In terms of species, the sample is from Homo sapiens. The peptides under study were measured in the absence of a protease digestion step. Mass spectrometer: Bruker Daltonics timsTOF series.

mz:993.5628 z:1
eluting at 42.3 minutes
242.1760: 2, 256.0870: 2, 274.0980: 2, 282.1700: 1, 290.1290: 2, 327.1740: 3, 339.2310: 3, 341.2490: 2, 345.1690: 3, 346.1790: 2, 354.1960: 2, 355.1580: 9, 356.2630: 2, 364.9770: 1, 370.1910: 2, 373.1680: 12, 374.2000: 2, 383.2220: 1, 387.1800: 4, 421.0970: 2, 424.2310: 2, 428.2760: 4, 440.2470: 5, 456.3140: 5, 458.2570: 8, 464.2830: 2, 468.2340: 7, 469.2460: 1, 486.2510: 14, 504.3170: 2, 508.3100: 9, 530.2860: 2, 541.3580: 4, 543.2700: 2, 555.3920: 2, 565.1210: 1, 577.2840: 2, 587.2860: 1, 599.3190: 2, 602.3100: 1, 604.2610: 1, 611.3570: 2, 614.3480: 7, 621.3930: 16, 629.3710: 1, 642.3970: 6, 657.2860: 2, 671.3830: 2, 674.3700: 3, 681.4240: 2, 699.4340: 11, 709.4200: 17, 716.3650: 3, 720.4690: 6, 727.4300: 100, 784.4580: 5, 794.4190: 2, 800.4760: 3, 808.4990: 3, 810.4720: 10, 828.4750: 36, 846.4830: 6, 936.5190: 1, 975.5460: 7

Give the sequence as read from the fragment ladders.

The 1+ precursor at m/z 993.5628 corresponds to a neutral mass of 992.556 Da.

y fragments, read from the C-terminus, starting with one water and one proton (19.018):
y? 508.3100: +489.2922 = a gap, left open
y? 621.3930: +113.0830 = L/I
y? 720.4690: +99.0760 = V
Taking the last y ion from MH+ leaves 273.09 = a gap, perhaps S + W

In the b series, reading runs from the N-terminus and begins at a proton (1.007):
b? 274.0980: +273.0907 = a gap, left open
b? 373.1680: +99.0700 = V
b? 486.2510: +113.0830 = L/I
b? 614.3480: +128.0970 = K
b? 727.4300: +113.0820 = L/I
b? 828.4750: +101.0450 = T
Spacing between the final b ion and MH+ minus water: 147.08 = F

Sequence with mass gaps: <gap 273.0907>VLKLTF. Read L as L or I.

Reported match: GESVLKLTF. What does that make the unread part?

- GES: calculated 273.096, observed 273.0907
Calculated mass 992.554 Da; observed 992.556 Da.

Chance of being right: 0.99
Fragment assignments: b3 (274.0980) | internal VLK (341.2490) | a4 (345.1690) | b4-H2O (355.1580) | b4 (373.1680) | internal LKLT (456.3140) | a5 (458.2570) | b5 (486.2510) | y4 (508.3100) | b6 (614.3480) | y5 (621.3930) | a7 (699.4340) | b7-H2O (709.4200) | y6 (720.4690) | b7 (727.4300) | a8 (800.4760) | b8-H2O (810.4720) | b8 (828.4750) | precursor-H2O (975.5460)